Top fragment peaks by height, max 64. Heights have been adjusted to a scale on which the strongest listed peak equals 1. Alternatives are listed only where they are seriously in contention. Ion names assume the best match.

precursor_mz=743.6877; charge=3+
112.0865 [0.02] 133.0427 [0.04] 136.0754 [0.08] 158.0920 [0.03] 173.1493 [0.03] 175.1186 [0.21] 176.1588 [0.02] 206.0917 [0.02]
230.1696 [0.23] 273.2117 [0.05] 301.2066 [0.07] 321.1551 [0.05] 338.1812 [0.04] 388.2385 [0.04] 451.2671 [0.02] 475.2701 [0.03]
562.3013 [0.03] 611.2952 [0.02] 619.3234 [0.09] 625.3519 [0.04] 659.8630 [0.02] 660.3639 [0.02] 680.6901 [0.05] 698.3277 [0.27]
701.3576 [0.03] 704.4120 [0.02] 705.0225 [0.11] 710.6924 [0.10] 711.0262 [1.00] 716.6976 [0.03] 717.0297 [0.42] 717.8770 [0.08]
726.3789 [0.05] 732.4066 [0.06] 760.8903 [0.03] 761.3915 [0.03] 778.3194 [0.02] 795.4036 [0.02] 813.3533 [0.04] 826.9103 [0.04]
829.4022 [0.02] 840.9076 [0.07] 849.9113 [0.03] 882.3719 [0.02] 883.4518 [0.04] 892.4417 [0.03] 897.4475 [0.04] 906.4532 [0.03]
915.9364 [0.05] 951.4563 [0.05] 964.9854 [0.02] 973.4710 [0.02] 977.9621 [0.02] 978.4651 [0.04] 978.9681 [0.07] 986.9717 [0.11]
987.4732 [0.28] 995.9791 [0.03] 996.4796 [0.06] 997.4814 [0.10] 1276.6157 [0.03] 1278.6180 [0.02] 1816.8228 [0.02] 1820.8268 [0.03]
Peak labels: y1 at 175.1186, y2 at 338.1812, y3 at 451.2671, y4 at 611.2952, y5 at 698.3277, y6 at 813.3533, b1 at 301.2066, b2 at 388.2385, b3 at 475.2701, b4 at 562.3013, b5 at 619.3234, b6 at 732.4066, b7 at 892.4417, b8^2 at 625.3519, y1-NH3 at 158.0920, y2-NH3 at 321.1551, y7-H3PO4 at 882.3719, y14-H3PO4^2 at 915.9364, b9-H3PO4^2 at 659.8630, b11-H3PO4^2 at 760.8903, b12-H3PO4^2 at 840.9076, b13-H3PO4^2 at 897.4475, a1 at 273.2117, a6 at 704.4120, precursor-H3PO4^3 at 711.0262, imm R-NH3 at 112.0865, imm C(cam) at 133.0427, imm Y at 136.0754, intact tag at 230.1696, b9-H3PO4^2 13C at 660.3639, b11-H3PO4^2 13C at 761.3915
Sequences that fit:
1) (+229.16)-ASSSGLC(+57.02)K(+229.16)S(+79.97)DSC(+57.02)LYR	99%
Mods: a TMT 6/10/11-plex tag on the N-terminus, carbamidomethylation on C7, a TMT 6/10/11-plex tag on K8, phosphorylation on S9 and carbamidomethylation on C12
Molecular formula: C83[13C]8H152N23[15N]2O33PS2
Calculated mass: 2228.0373 Da
Precursor error: +1.8 ppm
Share of listed intensity explained: 58%
Cleavages seen: 14 of 14
Source protein: A-kinase anchor protein SPHKAP (Sphkap, P0C6C0)
Taxon: Rattus norvegicus
Order taken from the database: none

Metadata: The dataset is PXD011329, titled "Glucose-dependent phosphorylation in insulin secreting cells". Species of origin: Rattus norvegicus. Sample conditions: strain: INS-1E; material: cell lysate; medium: Krebs-Ringer bicarbonate HEPES buffer; extract: TiO2 phosphopeptide-enriched; multiplexed conditions: high glucose 16.7 mM and low glucose 2.5 mM at 5, 30 and 60 min. The enzyme used for digestion was trypsin. Mass spectrometer: LTQ Orbitrap Elite.